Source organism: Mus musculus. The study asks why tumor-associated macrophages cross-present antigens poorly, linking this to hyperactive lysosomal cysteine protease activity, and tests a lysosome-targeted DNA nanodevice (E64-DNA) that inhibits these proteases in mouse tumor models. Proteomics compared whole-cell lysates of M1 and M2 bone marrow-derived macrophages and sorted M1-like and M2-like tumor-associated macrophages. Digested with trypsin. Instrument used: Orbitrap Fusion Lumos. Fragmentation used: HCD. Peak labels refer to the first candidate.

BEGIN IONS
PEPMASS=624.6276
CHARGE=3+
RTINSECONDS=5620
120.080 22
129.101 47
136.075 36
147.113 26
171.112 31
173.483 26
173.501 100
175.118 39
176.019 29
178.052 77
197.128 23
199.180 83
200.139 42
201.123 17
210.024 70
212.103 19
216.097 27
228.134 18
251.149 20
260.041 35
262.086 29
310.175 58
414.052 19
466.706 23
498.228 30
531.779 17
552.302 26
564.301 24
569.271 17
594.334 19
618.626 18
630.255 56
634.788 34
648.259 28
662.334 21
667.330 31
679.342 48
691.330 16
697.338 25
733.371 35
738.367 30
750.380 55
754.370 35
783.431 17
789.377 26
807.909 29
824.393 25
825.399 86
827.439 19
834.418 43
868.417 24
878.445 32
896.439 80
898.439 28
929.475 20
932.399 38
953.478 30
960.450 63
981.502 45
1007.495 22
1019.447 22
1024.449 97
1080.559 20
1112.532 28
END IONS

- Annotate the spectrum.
  129.101: y1-H2O
136.075: imm Y
147.113: y1
262.086: b2
310.175: y2
552.302: y4
618.626: prec-H2O(3+)
630.255: b6-H2O
667.330: y5
738.367: y6
825.399: y7
896.439: y8

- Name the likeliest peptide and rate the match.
  TC[+57.0215]SPTTLSQASADLEYK - firm

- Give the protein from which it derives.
  E3 ubiquitin/ISG15 ligase TRIM25 (Trim25, Q61510), residues 184 to 200.

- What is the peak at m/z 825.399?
  m/z 825.399 corresponds to y7, i.e. the last 7 residues (SADLEYK), charge 1+.

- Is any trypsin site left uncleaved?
  No missed sites.

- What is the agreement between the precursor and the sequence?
  The calculated m/z comes out at 624.6279, for an error of -0.5 ppm.